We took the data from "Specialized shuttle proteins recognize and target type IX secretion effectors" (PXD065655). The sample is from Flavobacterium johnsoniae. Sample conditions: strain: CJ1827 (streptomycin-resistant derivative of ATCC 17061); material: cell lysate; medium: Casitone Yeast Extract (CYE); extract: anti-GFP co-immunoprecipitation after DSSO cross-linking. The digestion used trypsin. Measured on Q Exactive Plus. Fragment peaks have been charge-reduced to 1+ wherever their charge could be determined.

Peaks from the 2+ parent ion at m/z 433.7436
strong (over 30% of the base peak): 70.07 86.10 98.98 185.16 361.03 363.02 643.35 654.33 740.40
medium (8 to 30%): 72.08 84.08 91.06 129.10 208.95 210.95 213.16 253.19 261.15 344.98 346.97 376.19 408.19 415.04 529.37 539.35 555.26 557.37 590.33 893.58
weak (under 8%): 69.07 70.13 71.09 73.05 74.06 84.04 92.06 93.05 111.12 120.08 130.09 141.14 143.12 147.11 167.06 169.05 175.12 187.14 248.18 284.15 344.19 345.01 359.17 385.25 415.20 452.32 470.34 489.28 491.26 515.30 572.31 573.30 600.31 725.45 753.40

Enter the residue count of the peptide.
7 residues in total.

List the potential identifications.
{"IVVFM(ox)NK": "99%"}

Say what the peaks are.
ion	m/z
y1	147.11
y2	261.15
y3	408.19
y4	555.26
y5	654.33
y6	753.40
b2	213.16
y1-H2O	129.10
y1-NH3	130.09
y3-CH4SO	344.19
y4-CH4SO	491.26
y5-CH4SO	590.33
a2	185.16
imm. V	72.08
imm. K-NH3	84.08
imm. L/I	86.10
imm. F	120.08